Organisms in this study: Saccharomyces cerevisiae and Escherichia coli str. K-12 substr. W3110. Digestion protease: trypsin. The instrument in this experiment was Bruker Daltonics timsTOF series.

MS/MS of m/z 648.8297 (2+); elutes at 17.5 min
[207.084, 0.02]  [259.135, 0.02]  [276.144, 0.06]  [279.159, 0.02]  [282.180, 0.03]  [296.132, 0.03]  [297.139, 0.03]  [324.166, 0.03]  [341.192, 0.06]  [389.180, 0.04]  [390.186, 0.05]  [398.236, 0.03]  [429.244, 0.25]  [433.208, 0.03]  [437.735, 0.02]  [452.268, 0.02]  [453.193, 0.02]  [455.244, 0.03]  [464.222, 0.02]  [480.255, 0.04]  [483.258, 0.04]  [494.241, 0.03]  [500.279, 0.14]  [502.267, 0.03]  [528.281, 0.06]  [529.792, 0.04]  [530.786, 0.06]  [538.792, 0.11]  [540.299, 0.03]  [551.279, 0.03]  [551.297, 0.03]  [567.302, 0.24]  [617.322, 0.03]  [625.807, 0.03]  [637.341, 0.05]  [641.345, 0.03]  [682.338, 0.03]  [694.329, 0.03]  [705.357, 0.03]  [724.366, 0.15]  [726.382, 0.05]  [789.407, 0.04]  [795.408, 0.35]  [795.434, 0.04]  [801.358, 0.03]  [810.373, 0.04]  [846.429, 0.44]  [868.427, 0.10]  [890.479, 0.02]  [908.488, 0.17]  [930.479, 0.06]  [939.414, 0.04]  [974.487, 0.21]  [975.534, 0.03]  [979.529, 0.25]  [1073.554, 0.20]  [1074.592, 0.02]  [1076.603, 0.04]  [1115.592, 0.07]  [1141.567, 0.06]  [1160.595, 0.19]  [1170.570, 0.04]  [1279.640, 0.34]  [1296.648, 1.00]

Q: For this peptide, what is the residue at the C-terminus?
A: Lysine (K)

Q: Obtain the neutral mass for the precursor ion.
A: 1295.645 Da, i.e. (m/z − 1.00728) × 2.

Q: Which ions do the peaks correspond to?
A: 429.244: y4, 500.279: y5, 637.341: y6, 724.366: y7, 795.408: y8, 908.488: y9, 979.529: y10, 538.792: y11^2+, 567.302: y12^2+, 389.180: b4, 502.267: b5, 868.427: b9, 483.258: y5-NH3, 890.479: y9-H2O, 529.792: y11-H2O^2+, 1115.592: y12-H2O, 282.180: PAL internal, 296.132: ASH internal

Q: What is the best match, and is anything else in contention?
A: YGPALASHAPQGK 90%

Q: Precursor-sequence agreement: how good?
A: With a calculated m/z of 648.8384, the error comes to -13.4 ppm.

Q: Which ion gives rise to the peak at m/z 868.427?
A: m/z 868.427 = b9; the first 9 residues (YGPALASHA), charge 1+.

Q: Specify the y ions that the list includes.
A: y4, y5, y6, y7, y8, y9, y10, y11 and y12.